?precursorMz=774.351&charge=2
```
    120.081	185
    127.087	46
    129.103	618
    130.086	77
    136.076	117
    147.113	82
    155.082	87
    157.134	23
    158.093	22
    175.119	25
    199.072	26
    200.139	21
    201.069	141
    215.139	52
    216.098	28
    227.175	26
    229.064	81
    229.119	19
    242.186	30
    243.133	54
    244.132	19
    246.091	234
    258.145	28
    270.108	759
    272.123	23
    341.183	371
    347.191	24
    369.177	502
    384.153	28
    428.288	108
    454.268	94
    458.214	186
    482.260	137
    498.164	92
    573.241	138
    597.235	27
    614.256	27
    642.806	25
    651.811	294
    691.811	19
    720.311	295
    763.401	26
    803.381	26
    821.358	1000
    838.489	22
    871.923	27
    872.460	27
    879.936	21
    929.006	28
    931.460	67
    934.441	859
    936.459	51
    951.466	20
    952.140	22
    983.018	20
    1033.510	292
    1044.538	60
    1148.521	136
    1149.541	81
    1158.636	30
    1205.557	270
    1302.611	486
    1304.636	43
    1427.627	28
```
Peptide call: MNPGDVITFDN(-17.03)WR, leaning, 75%
Measured neutral mass: 1546.687 Da
Peaks accounted for: 821.358 [y(6)], 934.441 [y(7)], 270.108 [internal PGD], 369.177 [internal PGDV], 1302.611 [y(11)], 720.311 [y(5)], 651.811 [y(11)++], 1033.510 [y(8)], 1205.557 [y(10)], 246.091 [b(2)], 458.214 [y(3)], 120.081 [immonium F], 573.241 [y(4)], 482.260 [internal PGDVI], 498.164 [b(5)-NH3], 155.082 [internal PG], 229.064 [b(2)-NH3], 215.139 [internal IT], 127.087 [internal PG-CO], 384.153 [internal NPGD], 597.235 [b(6)-NH3], 614.256 [b(6)], 642.806 [y(11)-H2O++], 175.119 [y(1)], 272.123 [internal GDV], 158.093 [y(1)-NH3]

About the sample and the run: In terms of species, the sample is from Homo sapiens. Tumor lysates were ultracentrifuged and about 60 mg protein was immunoprecipitated with HA-agarose. Eluates in 8M urea were TCA-precipitated, reduced, alkylated, trypsin-digested and C18-desalted. Technical duplicates were run on Easy nLC 1200 with Q Exactive HF. Sample details: material: cell-derived xenograft tumor; extract: HA-agarose immunoprecipitate, tryptic digest. Protease used: trypsin. Tandem mass spectra were obtained on Q Exactive HF by means of HCD fragmentation.